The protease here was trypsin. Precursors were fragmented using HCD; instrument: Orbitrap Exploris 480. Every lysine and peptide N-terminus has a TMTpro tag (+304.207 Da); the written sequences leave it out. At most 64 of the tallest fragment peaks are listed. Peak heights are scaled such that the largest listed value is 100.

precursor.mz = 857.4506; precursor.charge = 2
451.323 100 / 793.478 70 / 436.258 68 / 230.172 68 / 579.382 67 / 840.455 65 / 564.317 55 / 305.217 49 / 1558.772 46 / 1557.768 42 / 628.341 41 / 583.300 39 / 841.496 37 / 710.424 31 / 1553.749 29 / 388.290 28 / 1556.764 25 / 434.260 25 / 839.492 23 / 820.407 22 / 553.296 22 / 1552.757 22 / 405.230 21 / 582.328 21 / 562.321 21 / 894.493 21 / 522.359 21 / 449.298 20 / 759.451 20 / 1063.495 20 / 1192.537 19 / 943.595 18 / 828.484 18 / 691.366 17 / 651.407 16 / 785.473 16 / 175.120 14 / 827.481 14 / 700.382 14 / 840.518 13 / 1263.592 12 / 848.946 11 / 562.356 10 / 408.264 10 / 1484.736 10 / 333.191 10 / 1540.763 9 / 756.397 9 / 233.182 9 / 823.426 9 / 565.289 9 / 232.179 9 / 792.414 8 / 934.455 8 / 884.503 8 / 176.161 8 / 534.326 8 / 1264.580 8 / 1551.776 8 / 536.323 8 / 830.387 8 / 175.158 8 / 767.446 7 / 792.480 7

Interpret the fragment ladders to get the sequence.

The neutral mass calculated from the precursor m/z 857.4506 and charge 2+ is 1712.887 Da.

Beginning at water plus a proton (19.018), read the y ions from the C-terminus:
y1 451.323: +432.305 = K(+304.21)
y2 522.359: +71.036 = A
y3 651.407: +129.048 = E
y5 894.493: +243.086 = a mass that would fit D + Q, or E + N, or G + W
Beyond the last y ion, up to the whole peptide (MH+): 819.40 = a gap, left open

b series, reading in from the N-terminus, initial value a proton (1.007):
b1 434.260: +433.253 = E with the terminal +304.21
b2 562.321: +128.061 = Q
b3 691.366: +129.045 = E
b4 820.407: +129.041 = E
b5 934.455: +114.048 = N
b6 1063.495: +129.040 = E
b7 1192.537: +129.042 = E
Step from the final b ion to the whole peptide (MH+ - H2O): 503.35 = a mass that would fit A + K(+304.21)

The spectrum matches EQEENEEAK, whose calculated mass is 1712.871 Da.

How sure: 99%
Peak assignments:
451.323: y1
522.359: y2
651.407: y3
894.493: y5
434.260: b1
562.321: b2
691.366: b3
820.407: b4
934.455: b5
1063.495: b6
1192.537: b7
534.326: a2
792.414: a4
305.217: tag ion